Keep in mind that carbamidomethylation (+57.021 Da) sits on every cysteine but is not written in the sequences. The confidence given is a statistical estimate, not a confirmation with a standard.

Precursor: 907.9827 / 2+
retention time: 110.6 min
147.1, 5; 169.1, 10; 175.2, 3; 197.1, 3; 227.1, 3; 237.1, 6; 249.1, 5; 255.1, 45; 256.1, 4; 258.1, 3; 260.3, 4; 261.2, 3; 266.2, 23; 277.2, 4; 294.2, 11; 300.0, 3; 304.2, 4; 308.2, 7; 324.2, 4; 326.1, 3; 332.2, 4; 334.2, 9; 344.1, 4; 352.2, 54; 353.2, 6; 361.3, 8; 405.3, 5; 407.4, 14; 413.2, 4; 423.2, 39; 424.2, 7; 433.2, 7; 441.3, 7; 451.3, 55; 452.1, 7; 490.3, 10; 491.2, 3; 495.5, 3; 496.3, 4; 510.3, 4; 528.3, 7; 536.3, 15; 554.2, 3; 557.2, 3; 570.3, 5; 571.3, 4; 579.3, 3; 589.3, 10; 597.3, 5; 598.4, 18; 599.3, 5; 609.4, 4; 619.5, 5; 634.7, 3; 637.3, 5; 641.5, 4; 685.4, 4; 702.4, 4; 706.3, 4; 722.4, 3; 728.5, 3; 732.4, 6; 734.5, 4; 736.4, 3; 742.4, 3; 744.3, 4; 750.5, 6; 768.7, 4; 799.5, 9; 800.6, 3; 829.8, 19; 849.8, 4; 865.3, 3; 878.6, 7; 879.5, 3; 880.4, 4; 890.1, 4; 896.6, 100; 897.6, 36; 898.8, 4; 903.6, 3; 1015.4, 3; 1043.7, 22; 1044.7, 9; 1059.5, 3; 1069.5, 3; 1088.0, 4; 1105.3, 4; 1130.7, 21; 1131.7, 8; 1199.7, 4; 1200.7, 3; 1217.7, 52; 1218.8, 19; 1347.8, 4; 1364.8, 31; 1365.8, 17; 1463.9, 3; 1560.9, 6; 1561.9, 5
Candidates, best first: {"[+27.9949]-EPPVFSSFPPIVETLK": 0.90}
Mods: formylation on the N-terminus
Molecular formula: C87H131N17O25
Monoisotopic mass: 1813.9502 Da
Precursor mass error: +0.4 ppm
Bond coverage: 15 of 15
Protein: Titin (TTN, Q8WZ42)
Protein positions: 6442-6457
Taxon: Homo sapiens
Observed mass: 1813.951 Da
Order not shown by the fragments: none
Matched peaks:
147.1: y1
227.1: a2
237.1: b2-H2O
255.1: b2
260.3: y2
324.2: a3
334.2: b3-H2O
352.2: b3
353.2: b3 isotope
361.3: y3
423.2: a4
433.2: b4-H2O
451.3: b4
452.1: b4 isotope
490.3: y4
491.2: y4 isotope
570.3: a5
589.3: y5
598.4: b5
599.3: b5 isotope
609.4: y11²⁺
702.4: y6
732.4: y13²⁺
799.5: y7
800.6: y7 isotope
829.8: y15²⁺
878.6: y8-H2O
896.6: y8
897.6: y8 isotope
1043.7: y9
1044.7: y9 isotope
1130.7: y10
1131.7: y10 isotope
1199.7: y11-H2O
1217.7: y11
1218.8: y11 isotope
1347.8: y12-NH3
1364.8: y12
1365.8: y12 isotope
1463.9: y13
1560.9: y14
1561.9: y14 isotope

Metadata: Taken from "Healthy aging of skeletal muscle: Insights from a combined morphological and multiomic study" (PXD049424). The material is from Homo sapiens. Sample conditions: material: skeletal muscle biopsy; clinical group: healthy (no neuromuscular disorder); extract: whole tissue protein lysate, tryptic digest. enzyme=trypsin. Recorded with HCD fragmentation (instrument: Orbitrap Fusion Lumos). The fragment scans are low resolution (about ±0.5 m/z).